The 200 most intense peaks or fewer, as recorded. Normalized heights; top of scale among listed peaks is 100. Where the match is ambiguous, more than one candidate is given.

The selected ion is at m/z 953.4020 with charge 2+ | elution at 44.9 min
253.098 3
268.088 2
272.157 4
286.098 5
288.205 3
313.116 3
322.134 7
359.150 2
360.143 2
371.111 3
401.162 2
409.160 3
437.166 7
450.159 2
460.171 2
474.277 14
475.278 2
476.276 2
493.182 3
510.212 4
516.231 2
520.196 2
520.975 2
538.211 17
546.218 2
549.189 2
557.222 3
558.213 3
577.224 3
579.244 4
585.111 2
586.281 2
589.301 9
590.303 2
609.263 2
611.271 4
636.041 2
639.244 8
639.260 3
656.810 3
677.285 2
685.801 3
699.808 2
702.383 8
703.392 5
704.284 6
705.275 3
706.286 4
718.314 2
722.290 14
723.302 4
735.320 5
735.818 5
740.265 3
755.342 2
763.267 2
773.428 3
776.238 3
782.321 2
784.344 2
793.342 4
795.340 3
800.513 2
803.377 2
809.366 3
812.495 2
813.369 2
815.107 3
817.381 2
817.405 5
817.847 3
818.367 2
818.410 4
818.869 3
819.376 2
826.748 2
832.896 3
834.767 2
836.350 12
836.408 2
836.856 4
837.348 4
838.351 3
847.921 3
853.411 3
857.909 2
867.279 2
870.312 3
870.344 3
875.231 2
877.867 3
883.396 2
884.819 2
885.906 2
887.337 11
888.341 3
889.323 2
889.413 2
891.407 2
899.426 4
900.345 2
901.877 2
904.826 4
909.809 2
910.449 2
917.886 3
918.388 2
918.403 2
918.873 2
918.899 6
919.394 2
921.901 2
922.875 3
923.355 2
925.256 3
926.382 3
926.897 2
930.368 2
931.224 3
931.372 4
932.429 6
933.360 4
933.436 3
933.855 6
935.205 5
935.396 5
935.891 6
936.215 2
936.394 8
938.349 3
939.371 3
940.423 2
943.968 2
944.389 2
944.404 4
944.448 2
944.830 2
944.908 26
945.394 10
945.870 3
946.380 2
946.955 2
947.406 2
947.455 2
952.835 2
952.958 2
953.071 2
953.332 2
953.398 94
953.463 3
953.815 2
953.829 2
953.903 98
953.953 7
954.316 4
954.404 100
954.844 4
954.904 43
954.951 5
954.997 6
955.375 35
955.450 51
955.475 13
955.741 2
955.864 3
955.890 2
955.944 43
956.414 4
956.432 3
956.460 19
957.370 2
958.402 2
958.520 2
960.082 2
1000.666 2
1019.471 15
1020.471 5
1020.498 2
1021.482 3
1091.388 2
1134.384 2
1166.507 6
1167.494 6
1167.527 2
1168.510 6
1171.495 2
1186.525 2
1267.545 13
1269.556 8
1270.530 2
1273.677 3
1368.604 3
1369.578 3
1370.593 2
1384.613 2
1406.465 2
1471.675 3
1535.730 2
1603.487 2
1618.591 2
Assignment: AYSDTTTM(ox)SDDIDWLR
Probability correct: 0.99
Other possibilities: none close
Modified residues: oxidation on M8 | Explained intensity: 28% | Bond coverage: 14 of 15 | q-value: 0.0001
Peak identities: y2 (288.21), y3 (474.28), y4 (589.30), y5 (702.38), y6 (817.41), y7 (932.43), y8 (1019.47), y9 (1166.51), y10 (1267.55), y11 (1368.60), y12++ (735.32), y14++ (836.35), y15++ (917.89), b3 (322.13), b4 (437.17), b5 (538.21), b6 (639.26), b8 (887.34), b14 (1618.59), b5-H2O (520.20), b7-H2O (722.29), a5 (510.21), prec-H2O++ (944.40), prec-NH3++ (944.91), prec++ (953.40), y3 13C (475.28), y4 13C (590.30), y5 13C (703.39), y12++ 13C (735.82), y6 13C (818.41), y14++ 13C (836.86), b8 13C (888.34), y15++ 13C (918.39), y7 13C (933.44), y8 13C (1020.47), y8 13C2 (1021.48)

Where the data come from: Sample details: organism: Macaca fascicularis; material: sperm. enzyme=trypsin. Note that the instrument was timsTOF Pro.